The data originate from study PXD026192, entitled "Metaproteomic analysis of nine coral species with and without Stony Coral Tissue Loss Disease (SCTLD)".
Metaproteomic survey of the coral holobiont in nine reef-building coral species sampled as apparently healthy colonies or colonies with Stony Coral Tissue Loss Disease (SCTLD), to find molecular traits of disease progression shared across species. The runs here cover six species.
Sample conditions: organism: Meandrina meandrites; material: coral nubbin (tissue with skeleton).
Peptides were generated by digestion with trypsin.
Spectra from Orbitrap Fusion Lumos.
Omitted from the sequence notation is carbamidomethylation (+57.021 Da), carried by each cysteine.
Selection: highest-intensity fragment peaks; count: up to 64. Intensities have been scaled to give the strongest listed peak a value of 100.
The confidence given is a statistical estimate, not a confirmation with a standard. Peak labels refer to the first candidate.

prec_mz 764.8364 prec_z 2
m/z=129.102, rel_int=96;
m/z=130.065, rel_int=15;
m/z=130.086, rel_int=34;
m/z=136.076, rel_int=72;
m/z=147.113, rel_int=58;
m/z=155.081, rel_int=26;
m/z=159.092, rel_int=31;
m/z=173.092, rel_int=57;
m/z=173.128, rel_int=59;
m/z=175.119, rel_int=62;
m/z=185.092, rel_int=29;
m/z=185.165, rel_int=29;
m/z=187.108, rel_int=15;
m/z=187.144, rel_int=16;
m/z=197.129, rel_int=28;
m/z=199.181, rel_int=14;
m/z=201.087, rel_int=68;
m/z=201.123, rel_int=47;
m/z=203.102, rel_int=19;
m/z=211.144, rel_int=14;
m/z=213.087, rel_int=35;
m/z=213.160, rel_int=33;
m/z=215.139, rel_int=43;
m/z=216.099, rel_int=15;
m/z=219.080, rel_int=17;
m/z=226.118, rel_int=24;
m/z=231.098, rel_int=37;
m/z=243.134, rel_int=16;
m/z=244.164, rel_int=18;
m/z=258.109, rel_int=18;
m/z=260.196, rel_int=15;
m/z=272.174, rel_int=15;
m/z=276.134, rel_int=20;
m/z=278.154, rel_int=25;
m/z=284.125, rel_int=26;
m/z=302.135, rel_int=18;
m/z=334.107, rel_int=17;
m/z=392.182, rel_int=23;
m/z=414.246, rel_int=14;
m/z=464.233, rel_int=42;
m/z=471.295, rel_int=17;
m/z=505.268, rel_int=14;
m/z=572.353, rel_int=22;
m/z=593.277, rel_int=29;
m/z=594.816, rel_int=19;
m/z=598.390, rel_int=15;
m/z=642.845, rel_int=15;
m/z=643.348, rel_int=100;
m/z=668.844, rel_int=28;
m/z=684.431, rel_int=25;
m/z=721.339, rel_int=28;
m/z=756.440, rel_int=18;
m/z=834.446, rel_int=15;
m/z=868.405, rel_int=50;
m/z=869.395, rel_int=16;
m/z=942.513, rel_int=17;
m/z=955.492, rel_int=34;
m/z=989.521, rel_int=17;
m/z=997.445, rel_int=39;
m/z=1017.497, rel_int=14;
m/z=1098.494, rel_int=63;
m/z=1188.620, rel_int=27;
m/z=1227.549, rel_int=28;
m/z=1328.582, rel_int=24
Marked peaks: y1 +K (147.113), y2 +M (278.154), y3 +W (464.233), y4 +E (593.277), y5 +Q (721.339), y6 +F (868.405), y7 +E (997.445), y8 +T (1098.494), y9 +E (1227.549), y10 +T (1328.582), b2 +AE (201.087), b3 +T (302.135), y1-H2O (129.102), y1-NH3 (130.086), b3-H2O (284.125), a2 (173.092), W immonium (159.092)
Match: AETETEFQEWMK
Confidence: confident, 99%
Also possible: none in contention
Mods: none | Molecular formula: C67H97N15O24S | Monoisotopic mass: 1527.6552 Da | Precursor mass error: +2.0 ppm | Share of listed intensity explained: 37% | Backbone bonds with an ion: 10 of 11 | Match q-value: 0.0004 | Observed mass: 1527.658 Da | Order not shown by the fragments: A1-E2